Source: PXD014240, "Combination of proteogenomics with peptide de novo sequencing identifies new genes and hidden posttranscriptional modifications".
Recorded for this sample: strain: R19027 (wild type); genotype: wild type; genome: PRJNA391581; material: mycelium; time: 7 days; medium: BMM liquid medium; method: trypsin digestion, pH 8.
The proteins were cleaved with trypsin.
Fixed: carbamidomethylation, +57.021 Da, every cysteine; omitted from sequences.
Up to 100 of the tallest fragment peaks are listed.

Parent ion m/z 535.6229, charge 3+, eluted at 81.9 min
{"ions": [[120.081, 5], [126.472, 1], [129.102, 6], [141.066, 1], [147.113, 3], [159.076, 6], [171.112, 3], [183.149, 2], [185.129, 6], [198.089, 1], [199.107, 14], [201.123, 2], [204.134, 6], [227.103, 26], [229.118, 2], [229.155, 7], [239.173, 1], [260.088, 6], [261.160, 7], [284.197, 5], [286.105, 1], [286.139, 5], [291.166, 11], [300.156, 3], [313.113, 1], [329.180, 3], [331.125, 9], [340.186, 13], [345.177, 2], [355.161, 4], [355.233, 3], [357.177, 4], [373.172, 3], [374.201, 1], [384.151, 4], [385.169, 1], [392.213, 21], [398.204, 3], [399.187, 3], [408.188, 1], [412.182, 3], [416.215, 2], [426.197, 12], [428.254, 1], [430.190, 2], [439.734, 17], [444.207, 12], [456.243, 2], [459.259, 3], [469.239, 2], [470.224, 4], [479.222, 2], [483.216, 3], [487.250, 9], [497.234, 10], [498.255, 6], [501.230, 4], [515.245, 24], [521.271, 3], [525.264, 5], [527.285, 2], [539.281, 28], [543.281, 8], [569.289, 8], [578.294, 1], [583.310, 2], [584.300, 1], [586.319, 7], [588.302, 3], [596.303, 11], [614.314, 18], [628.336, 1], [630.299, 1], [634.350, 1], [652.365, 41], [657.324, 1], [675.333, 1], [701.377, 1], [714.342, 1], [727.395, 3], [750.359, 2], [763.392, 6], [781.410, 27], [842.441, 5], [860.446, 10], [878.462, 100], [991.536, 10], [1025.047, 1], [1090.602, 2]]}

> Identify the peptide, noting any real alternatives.
ASGDLAVLPELFTSGK
Assignment confidence: 0.99

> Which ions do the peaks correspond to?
{"147.113": "y1 +K", "204.134": "y2 +G", "291.166": "y3 +S", "392.213": "y4 +T", "539.281": "y5 +F", "652.365": "y6 +L", "781.410": "y7 +E", "878.462": "y8 +P", "439.734": "y8^2+", "991.536": "y9 +L", "1090.602": "y10 +V", "159.076": "b2 +AS", "331.125": "b4 +GD", "444.207": "b5 +L", "515.245": "b6 +A", "614.314": "b7 +V", "727.395": "b8 +L", "129.102": "y1-H2O", "374.201": "y4-H2O", "521.271": "y5-H2O", "634.350": "y6-H2O", "763.392": "y7-H2O", "860.446": "y8-H2O", "141.066": "b2-H2O", "198.089": "b3-H2O", "313.113": "b4-H2O", "426.197": "b5-H2O", "497.234": "b6-H2O", "596.303": "b7-H2O", "416.215": "a5", "487.250": "a6", "586.319": "a7", "171.112": "AV internal", "185.129": "LA internal", "199.107": "PE-CO internal", "201.123": "DL-CO internal", "227.103": "PE internal", "229.118": "DL internal", "260.088": "SGD internal", "261.160": "LF internal", "284.197": "LAV internal", "286.139": "GDL internal", "300.156": "DLA internal", "340.186": "LPE internal", "357.177": "GDLA internal", "373.172": "SGDL internal", "588.302": "PELFT internal", "675.333": "PELFTS internal", "120.081": "immonium F"}

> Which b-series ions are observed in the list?
b2, b4, b5, b6, b7 and b8.

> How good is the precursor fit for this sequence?
Theory gives m/z 535.6225; the error is then +0.7 ppm.

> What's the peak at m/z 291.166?
m/z 291.166 corresponds to y3, i.e. the last 3 residues (SGK), charge 1+.